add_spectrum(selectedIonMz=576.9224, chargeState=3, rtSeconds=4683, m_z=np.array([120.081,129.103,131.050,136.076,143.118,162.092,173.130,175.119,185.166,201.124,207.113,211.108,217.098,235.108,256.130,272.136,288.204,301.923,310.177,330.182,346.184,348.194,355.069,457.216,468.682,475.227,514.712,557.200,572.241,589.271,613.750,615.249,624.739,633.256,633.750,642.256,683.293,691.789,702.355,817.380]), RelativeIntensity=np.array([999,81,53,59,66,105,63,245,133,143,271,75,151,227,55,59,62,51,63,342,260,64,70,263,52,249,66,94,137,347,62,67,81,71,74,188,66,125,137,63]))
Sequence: no reliable match
Neutral mass: 1727.745 Da

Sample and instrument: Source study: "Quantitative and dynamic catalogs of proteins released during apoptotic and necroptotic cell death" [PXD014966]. The biological source of the sample is Homo sapiens. Conditions of this sample: time: 7 h; method: label-free. Protease used: trypsin. Peptides were fragmented with HCD.